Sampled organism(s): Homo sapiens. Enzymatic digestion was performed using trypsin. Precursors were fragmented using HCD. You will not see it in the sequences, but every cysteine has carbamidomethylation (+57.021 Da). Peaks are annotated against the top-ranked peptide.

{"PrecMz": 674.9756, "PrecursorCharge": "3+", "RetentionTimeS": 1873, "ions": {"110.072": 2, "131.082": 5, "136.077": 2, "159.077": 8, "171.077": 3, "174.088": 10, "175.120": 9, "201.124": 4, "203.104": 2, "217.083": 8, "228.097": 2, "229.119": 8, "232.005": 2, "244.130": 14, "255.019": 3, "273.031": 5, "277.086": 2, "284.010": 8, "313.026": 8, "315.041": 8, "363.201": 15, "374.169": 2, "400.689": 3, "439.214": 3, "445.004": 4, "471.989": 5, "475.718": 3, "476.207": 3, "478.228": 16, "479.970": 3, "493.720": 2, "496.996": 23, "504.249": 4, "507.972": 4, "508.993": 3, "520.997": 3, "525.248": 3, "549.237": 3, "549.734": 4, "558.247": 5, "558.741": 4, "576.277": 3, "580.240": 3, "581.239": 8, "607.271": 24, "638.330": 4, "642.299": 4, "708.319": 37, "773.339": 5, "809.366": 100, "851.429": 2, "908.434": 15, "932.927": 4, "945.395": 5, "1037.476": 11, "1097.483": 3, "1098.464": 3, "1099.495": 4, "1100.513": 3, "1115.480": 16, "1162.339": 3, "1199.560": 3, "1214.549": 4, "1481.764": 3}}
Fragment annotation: [(175.120, "y1 +R"), (363.201, "y3 +TS"), (478.228, "y4 +D"), (607.271, "y5 +E"), (708.319, "y6 +T"), (809.366, "y7 +T"), (908.434, "y8 +V"), (1037.476, "y9 +E"), (932.927, "y17++"), (159.077, "b2 +GT"), (525.248, "b6"), (638.330, "b7 +L"), (493.720, "b10++ +NSM[Oxidation]"), (1115.480, "b11 +E"), (558.247, "b11++"), (1214.549, "b12 +V"), (773.339, "b15++ +TTE"), (228.097, "b3-H2O"), (1097.483, "b11-H2O"), (1098.464, "b11-NH3"), (549.237, "b11-H2O++"), (549.734, "b11-NH3++"), (131.082, "a2"), (201.124, "int. VT"), (203.104, "int. TT"), (217.083, "int. DT"), (229.119, "int. EV"), (277.086, "int. M[Oxidation]E"), (110.072, "H immonium")]
Best match: GTSAAHLNSM[Oxidation]EVTTEDTSR
Estimated probability: 99%
Elemental formula: C79H131N25O35S; Error: +4.4 ppm; Intensity explained: 65%; Species: Homo sapiens; Precursor neutral mass: 2021.905 Da; Order taken from the database: G1-T2, S3-H6, N8-M10, T17-S18